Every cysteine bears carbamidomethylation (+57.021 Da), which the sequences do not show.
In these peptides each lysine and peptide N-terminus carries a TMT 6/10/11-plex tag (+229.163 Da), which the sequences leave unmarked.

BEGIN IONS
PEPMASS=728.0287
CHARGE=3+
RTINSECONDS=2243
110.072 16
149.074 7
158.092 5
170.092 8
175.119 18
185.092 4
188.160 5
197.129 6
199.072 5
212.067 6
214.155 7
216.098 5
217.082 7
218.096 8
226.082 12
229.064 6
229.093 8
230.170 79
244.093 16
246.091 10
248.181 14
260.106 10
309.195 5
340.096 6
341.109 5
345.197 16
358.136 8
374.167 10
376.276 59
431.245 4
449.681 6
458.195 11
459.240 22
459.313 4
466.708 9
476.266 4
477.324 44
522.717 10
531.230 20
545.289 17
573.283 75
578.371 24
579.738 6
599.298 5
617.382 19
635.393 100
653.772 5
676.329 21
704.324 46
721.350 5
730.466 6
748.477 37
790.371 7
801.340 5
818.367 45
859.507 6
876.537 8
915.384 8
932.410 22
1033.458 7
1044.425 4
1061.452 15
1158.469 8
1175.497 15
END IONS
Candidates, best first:
1. DNNMNNENMQLGTTK 99%
Modified residues: only the fixed ones
Chemical formula: C82[13C]8H150N24[15N]2O32S2
Precursor error: +3.8 ppm
Intensity explained: 79%
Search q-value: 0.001
Source protein: EMP1-trafficking protein (PF3D7_0730900, Q8IBF2)
Location: 1039-1053
Organism: Plasmodium falciparum
Precursor neutral mass: 2181.064 Da
Ions assigned:
int NE-CO 216.098
int NM-CO 218.096
int NE-H2O 226.082
int NN 229.093
intact tag 230.170
int NE 244.093
int NM 246.091
int MQ 260.106
y4-H2O++ 309.195
b1 345.197
int NNE 358.136
y1 376.276
a2 431.245
b2 459.240
y2-H2O 459.313
y2 477.324
a3 545.289
b3 573.283
y3 578.371
y4-H2O 617.382
y4 635.393
a4 676.329
b4 704.324
y5-H2O 730.466
y5 748.477
a5 790.371
b5-NH3 801.340
b5 818.367
y6-NH3 859.507
y6 876.537
b6-NH3 915.384
b6 932.410
a7 1033.458
b7-NH3 1044.425
b7 1061.452
b8-NH3 1158.469
b8 1175.497

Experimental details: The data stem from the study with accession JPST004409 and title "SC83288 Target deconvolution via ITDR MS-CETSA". Sample organism: Plasmodium falciparum. The sample was digested using trypsin. The mass spectrometer used was Q Exactive, with HCD as the fragmentation method.